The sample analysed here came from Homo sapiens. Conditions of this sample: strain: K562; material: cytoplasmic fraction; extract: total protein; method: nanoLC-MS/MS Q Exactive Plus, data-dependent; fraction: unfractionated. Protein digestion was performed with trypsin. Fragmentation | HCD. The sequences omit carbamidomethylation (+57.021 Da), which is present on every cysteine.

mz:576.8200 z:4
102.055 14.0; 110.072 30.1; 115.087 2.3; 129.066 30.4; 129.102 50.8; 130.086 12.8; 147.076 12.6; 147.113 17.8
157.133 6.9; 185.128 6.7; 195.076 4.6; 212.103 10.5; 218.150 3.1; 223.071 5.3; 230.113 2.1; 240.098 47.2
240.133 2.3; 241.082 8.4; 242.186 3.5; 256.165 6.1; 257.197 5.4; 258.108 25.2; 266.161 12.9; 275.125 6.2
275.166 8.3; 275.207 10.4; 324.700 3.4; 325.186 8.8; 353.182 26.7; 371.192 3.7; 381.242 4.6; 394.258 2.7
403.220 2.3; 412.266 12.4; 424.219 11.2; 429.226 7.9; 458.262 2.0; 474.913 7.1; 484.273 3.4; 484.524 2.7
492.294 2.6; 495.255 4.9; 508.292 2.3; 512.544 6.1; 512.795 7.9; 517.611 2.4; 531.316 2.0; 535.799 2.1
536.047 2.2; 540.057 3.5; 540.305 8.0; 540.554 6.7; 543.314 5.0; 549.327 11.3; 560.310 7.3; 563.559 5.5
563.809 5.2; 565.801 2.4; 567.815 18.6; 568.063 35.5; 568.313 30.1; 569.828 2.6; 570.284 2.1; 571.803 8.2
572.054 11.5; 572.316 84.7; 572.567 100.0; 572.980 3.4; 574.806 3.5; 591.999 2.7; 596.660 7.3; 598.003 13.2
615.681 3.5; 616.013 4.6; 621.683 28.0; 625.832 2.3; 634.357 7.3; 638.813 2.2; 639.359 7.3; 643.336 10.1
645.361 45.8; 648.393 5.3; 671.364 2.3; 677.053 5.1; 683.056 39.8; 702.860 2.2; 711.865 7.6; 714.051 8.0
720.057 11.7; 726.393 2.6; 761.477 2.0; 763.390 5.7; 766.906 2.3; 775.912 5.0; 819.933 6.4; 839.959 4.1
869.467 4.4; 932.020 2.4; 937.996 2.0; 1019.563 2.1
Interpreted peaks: {"y1": 147.113, "y2": 275.207, "y3": 412.266, "y4": 549.327, "y4^2": 275.166, "y5": 648.393, "y5^2": 324.700, "y6": 761.477, "y6^2": 381.242, "y8": 1019.563, "y9^2": 574.806, "y10^2": 643.336, "y10^3": 429.226, "y11^2": 711.865, "y11^3": 474.913, "y12^2": 775.912, "y12^3": 517.611, "y13^2": 839.959, "y13^3": 560.310, "y14^3": 598.003, "y15^2": 932.020, "y15^3": 621.683, "y16^3": 645.361, "y16^4": 484.273, "y17^3": 683.056, "y17^4": 512.544, "b2": 258.108, "b3": 371.192, "b18^3": 720.057, "y1-H2O": 129.102, "y1-NH3": 130.086, "y2-H2O": 257.197, "y3-H2O": 394.258, "y4-H2O": 531.316, "y9-H2O^2": 565.801, "y11-H2O^2": 702.860, "y12-H2O^2": 766.906, "b2-H2O": 240.098, "b2-NH3": 241.082, "b3-H2O": 353.182, "b4-H2O": 424.219, "b5-H2O": 495.255, "b10-H2O^2": 569.828, "b13-H2O^2": 763.390, "b14-H2O^2": 819.933, "b15-H2O^2": 869.467, "b16-H2O^2": 937.996, "a1": 102.055, "a2": 230.113, "prec-H2O^4": 572.316, "prec-NH3^4": 572.567, "internal LA-CO": 157.133, "internal LA": 185.128, "internal LK": 242.186, "internal LAA": 256.165, "internal KH": 266.161, "internal HH": 275.125, "internal KHH": 403.220, "imm H": 110.072, "y16^4 M+1": 484.524, "y17^4 M+1": 512.795}
Best candidate: EQLAALKKHHEEEIVHHKK
Match probability: 99%
Chemical formula: C102H166N32O29 | Matched intensity: 73% | Cleavages seen: 16 of 18 | Protein match: ATPase inhibitor, mitochondrial (ATP5IF1, Q9UII2) | Protein's organism: Homo sapiens | Neutral mass: 2303.251 Da | Residues the ladder does not order: E1-Q2